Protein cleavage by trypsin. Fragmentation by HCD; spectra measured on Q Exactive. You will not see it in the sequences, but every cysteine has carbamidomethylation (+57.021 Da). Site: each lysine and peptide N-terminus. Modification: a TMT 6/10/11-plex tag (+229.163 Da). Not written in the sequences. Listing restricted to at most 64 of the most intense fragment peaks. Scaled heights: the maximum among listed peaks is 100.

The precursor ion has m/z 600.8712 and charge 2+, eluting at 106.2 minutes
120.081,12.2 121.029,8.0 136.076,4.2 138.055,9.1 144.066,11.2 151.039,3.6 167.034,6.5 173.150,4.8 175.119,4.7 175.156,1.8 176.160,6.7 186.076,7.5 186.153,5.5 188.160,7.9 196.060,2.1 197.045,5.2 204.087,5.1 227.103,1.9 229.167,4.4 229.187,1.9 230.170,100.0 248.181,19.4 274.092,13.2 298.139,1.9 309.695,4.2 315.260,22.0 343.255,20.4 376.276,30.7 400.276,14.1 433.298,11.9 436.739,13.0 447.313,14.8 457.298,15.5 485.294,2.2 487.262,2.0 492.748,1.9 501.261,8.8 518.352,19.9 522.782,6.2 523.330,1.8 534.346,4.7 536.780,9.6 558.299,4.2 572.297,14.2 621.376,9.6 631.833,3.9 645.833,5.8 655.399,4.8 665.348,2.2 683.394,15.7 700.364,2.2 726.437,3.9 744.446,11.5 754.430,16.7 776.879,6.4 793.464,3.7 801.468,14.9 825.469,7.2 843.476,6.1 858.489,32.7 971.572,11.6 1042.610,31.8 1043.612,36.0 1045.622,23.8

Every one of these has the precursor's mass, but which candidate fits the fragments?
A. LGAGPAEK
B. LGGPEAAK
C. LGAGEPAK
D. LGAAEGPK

Answer: B (LGGPEAAK). Ion types: b and y; matched: 6 for A, 12 for B, 8 for C and 6 for D.

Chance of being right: 99%
Peak labels:
ion	m/z
intact tag	230.170
y7	858.489
y1	376.276
a1	315.260
b1	343.255
y3	518.352
b6	754.430
b5	683.394
b3	457.298
y6	801.468
y2	447.313
b2	400.276
y5	744.446
b7	825.469
a5	655.399
y5-H2O	726.437
internal PEA	298.139